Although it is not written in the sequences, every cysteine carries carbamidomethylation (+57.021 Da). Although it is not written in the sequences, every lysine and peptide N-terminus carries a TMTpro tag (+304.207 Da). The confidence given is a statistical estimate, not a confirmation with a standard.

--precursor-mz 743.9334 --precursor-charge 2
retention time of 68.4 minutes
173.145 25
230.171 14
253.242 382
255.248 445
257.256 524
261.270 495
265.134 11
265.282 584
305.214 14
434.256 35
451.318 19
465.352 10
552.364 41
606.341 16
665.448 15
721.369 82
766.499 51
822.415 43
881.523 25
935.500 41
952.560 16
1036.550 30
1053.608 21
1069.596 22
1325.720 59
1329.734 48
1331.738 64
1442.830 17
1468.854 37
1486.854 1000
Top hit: ETADTITK
Confidence in the match: 90%
Modifications: only the fixed ones | Monoisotopic mass: 1485.8536 Da | Precursor mass error: -0.9 ppm | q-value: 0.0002 | Order not fixed by the main ion series: none
Peak annotations:
- y1, 451.318
- y2, 552.364
- y3, 665.448
- y4, 766.499
- y5, 881.523
- y6, 952.560
- y7, 1053.608
- b1, 434.256
- b3, 606.341
- b4, 721.369
- b5, 822.415
- b6, 935.500
- b7, 1036.550
- prec, 1486.854
- intact tag, 305.214

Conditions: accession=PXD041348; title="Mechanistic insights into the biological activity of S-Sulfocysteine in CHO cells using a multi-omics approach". Taxonomy: Cricetulus griseus. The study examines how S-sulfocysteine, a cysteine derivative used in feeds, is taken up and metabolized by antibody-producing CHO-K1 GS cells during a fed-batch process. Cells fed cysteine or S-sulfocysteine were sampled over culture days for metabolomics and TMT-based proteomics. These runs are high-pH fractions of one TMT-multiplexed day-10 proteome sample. The sample: run type: fraction series; strain: CHO-K1 GS; material: cells; extract: tryptic peptides, high pH reversed-phase fraction; fraction: fraction 2. Protease: trypsin. The mass spectrometer was timsTOF Pro.